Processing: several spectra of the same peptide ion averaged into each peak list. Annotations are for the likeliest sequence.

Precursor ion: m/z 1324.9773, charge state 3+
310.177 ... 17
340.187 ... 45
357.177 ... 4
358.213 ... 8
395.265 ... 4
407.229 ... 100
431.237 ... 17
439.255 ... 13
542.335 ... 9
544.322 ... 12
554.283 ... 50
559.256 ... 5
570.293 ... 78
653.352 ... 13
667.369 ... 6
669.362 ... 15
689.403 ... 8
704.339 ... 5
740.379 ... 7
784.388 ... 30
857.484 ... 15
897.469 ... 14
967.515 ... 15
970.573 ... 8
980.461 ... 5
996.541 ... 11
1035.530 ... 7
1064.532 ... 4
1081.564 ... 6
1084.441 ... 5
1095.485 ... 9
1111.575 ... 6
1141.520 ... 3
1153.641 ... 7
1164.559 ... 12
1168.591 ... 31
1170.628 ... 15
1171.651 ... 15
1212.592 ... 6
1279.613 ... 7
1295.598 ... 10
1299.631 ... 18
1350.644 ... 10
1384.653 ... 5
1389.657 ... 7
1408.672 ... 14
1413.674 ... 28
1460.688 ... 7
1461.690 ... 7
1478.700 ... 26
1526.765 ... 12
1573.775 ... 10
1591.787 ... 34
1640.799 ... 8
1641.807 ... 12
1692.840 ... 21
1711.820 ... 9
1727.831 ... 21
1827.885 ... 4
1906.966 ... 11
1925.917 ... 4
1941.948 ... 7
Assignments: {"310.177": "y2 +YK", "407.229": "y3 +P", "570.293": "y4 +Y", "669.362": "y5 +V", "784.388": "y6 +D", "897.469": "y7 +I", "996.541": "y8 +V", "1111.575": "y9 +D", "1168.591": "y10 +G", "1299.631": "y11 +M", "395.265": "b4", "542.335": "b5 +F", "689.403": "b6 +F", "1035.530": "b9 +NTM", "1279.613": "b11 +ED", "1350.644": "b12 +A", "1478.700": "b14 +GA", "1591.787": "b15 +L", "1389.657": "b13-H2O", "1460.688": "b14-H2O", "1573.775": "b15-H2O", "340.187": "internal-PIE", "358.213": "internal-PIF", "439.255": "internal-PIEV", "554.283": "internal-PIEVD", "653.352": "internal-PIEVDV", "1461.690": "b14-H2O iso1"}
Likeliest peptide: IAPIFFNTMEDAGALPIEVDVSN[Deamidated]LN[Deamidated]MGDVIDVYPYK [99%]
PTMs: deamidation on N23 and deamidation on N25
Chemical formula: C181H274N38O58S2
Bond coverage: 18 of 35
Protein: Aconitate hydratase B (acnB, P36683)
Residues: 278-313
Stretches of unproven order: I1-I4, N7-M9, E10-D11, G13-A14, P16-N25, Y35-K36

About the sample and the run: The specimen is from Escherichia coli. Fragmentation | HCD.